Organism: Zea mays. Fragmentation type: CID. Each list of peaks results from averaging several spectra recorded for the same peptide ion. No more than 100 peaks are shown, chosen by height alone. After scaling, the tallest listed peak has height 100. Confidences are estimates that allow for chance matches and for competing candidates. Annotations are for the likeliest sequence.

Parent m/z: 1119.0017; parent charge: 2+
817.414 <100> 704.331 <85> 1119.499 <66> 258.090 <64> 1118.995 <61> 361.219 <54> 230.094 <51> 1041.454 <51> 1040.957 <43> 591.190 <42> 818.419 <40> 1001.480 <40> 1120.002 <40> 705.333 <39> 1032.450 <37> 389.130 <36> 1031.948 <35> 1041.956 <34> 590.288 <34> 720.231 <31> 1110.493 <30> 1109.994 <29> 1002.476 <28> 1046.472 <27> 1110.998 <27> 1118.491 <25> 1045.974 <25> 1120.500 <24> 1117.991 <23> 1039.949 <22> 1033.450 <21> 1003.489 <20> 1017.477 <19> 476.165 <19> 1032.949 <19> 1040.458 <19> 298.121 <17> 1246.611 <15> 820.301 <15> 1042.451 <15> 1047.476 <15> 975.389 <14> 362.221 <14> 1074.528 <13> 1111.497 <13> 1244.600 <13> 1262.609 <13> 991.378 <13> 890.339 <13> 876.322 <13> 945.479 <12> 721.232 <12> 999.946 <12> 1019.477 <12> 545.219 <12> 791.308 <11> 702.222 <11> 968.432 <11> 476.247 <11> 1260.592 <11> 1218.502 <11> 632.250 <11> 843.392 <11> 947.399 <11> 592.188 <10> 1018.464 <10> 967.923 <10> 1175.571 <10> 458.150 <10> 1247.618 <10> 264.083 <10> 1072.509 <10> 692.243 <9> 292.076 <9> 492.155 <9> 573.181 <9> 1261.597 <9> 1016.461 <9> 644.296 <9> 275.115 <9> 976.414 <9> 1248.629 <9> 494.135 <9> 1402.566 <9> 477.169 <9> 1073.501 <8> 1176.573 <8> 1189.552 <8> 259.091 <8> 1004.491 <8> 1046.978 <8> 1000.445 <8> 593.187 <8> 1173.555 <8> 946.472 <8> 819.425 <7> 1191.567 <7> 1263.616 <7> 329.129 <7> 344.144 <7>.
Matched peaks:
230.094,int(PC[Carbamidomethyl]-CO)
258.090,int(PC[Carbamidomethyl])
259.091,int(PC[Carbamidomethyl]) iso1
264.083,int(C[Carbamidomethyl]M-CO)
292.076,int(C[Carbamidomethyl]M)
344.144,int(DEV)
361.219,y3
362.221,y3 iso1
389.130,int(PC[Carbamidomethyl]M)
476.165,int(PC[Carbamidomethyl]MS)
476.247,y4
477.169,int(PC[Carbamidomethyl]MS) iso1
494.135,int(C[Carbamidomethyl]MSD)
545.219,b5
590.288,y5
591.190,int(PC[Carbamidomethyl]MSD)
592.188,int(PC[Carbamidomethyl]MSD) iso1
593.187,int(PC[Carbamidomethyl]MSD) iso2
632.250,b6
704.331,y6
705.333,y6 iso1
720.231,int(PC[Carbamidomethyl]MSDE)
721.232,int(PC[Carbamidomethyl]MSDE) iso1
817.414,y7
818.419,y7 iso1
819.425,y7 iso2
876.322,b8
947.399,a9
975.389,b9
1001.480,y8-H2O
1002.476,y8-H2O iso1
1003.489,y8-H2O iso2
1004.491,y8-H2O iso3
1019.477,y8
1031.948,y18-H2O²⁺
1032.450,y18-H2O²⁺ iso1
1032.949,y18-H2O²⁺ iso2
1033.450,y18-H2O²⁺ iso3
1040.957,y18²⁺
1041.454,y18²⁺ iso1
1041.956,y18²⁺ iso2
1042.451,y18²⁺ iso3
1072.509,y9-H2O
1073.501,y9-H2O iso1
1109.994,precursor-H2O²⁺
1110.493,precursor-H2O²⁺ iso1
1110.998,precursor-H2O²⁺ iso2
1111.497,precursor-H2O²⁺ iso3
1118.995,precursor²⁺
1119.499,precursor²⁺ iso1
1120.002,precursor²⁺ iso2
1120.500,precursor²⁺ iso3
1173.555,y10-H2O
1191.567,y10
1218.502,b12
1244.600,y11-H2O
1262.609,y11
1263.616,y11 iso1
1402.566,b13-H2O
Leading candidate: GVPC[Carbamidomethyl]MSDEVATAW[Oxidation]LNNN[Deamidated]SVR
Conf.: probable, 95%
Modified residues: carbamidomethylation on C4, oxidation on W13 and deamidation on N17; Calculated monoisotopic mass: 2235.9889 Da; Residues whose order the peaks leave open: G1-V2, P3-M5, D7-E8, T11-A12, S18-R20